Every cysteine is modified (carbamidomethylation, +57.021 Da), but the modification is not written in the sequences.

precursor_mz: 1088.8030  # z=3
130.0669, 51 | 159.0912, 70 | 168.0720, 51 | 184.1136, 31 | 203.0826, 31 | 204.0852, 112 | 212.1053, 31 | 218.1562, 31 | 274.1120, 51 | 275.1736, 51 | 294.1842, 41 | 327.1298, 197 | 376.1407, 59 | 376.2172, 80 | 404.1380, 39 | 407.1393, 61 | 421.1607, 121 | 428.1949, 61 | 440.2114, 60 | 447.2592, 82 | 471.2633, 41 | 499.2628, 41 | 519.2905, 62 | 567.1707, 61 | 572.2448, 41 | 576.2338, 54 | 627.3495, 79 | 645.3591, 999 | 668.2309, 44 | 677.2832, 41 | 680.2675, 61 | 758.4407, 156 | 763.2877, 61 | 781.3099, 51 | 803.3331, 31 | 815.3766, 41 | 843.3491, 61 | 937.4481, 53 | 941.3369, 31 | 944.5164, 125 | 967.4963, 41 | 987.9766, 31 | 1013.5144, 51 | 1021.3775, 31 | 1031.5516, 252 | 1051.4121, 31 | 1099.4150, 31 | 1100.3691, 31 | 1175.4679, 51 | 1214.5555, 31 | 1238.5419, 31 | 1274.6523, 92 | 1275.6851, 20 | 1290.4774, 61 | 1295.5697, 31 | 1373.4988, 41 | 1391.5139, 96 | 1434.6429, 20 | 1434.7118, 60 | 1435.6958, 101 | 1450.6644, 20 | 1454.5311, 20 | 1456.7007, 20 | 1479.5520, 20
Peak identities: 275.1736 (y3) | 376.2172 (y4) | 447.2592 (y5) | 645.3591 (y7) | 758.4407 (y8) | 944.5164 (y9) | 1031.5516 (y10) | 1274.6523 (y12) | 1434.7118 (y13) | 937.4481 (y17^2) | 987.9766 (y18^2) | 421.1607 (b3) | 680.2675 (b5) | 781.3099 (b6) | 941.3369 (b7) | 1290.4774 (b10) | 1391.5139 (b11) | 627.3495 (y7-H2O) | 763.2877 (b6-H2O) | 1373.4988 (b11-H2O) | 212.1053 (int. PN) | 327.1298 (int. PND) | 404.1380 (int. CGW) | 567.1707 (int. CM[+15.9949]MQ) | 159.0912 (imm W)
Best hit: ICM[+15.9949]MQTCSFDTPNDLCGWSWIPTATGAK [95%]
Modified residues: oxidation on M3 | Formula: C139H210N36O45S5 | Calculated monoisotopic mass: 3263.3854 Da | Precursor error: +0.5 ppm | Explained intensity: 64% | Backbone bonds with an ion: 15 of 27 | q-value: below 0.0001 | Neutral mass: 3263.387 Da | Order not fixed by the main ion series: I1-M3, M4-Q5, S8-D10, P12-L15, G17-W18, P22-T23, G26-K28

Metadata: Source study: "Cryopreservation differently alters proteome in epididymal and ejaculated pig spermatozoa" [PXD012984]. The sample originates from Sus scrofa domesticus. The study compares the proteome of fresh and frozen-thawed boar spermatozoa taken from the cauda epididymis and from the ejaculate of the same boars, which differ in how well they survive freezing. Four sperm sources (fresh and frozen-thawed, epididymal and ejaculated) were quantified by SWATH with three technical replicates each. The sample: material: spermatozoa. Proteins were digested with trypsin. Instrument = TripleTOF 5600.